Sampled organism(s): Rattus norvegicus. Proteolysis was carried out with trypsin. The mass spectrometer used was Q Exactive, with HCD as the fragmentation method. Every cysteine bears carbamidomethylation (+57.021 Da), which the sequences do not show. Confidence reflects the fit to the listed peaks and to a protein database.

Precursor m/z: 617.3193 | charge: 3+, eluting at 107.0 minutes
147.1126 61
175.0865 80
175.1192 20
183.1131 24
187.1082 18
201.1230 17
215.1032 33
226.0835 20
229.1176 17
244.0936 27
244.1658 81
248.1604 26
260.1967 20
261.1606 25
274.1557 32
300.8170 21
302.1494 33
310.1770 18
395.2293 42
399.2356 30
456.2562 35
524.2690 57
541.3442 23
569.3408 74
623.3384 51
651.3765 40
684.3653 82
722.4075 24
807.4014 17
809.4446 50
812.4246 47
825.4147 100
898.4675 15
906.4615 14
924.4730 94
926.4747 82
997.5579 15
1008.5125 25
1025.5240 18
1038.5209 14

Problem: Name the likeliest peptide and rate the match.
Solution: RIEGLDQNVW[+15.9949]VEFTK (prob. 90%)

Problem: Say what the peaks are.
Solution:
825.4147  y6
924.4730  y7
926.4747  b8
684.3653  b6
569.3408  b5
147.1126  y1
524.2690  y4
623.3384  y5
812.4246  b7
395.2293  y3
456.2562  b4
302.1494  internal VW[+15.9949]
274.1557  internal VW[+15.9949]-CO
399.2356  b3
244.0936  internal DQ
248.1604  y2
1008.5125  b9-NH3
541.3442  a5
1025.5240  b9
229.1176  internal LD
201.1230  internal LD-CO
807.4014  y6-H2O
898.4675  a8
906.4615  y7-H2O
1038.5209  y8

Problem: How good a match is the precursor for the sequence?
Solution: Using the theoretical m/z of 617.3196, one obtains an error of -0.5 ppm.

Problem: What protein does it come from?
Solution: Kynurenine--oxoglutarate transaminase 3 (Kyat3, Q58FK9), residues 44 to 58; number of other genes with the same peptide: 1.

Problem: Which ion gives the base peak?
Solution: The ion observed at m/z 825.4147 is y6. It represents the last 6 residues (WVEFTK), charge 1+.

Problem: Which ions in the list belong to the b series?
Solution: b3, b4, b5, b6, b7, b8 and b9.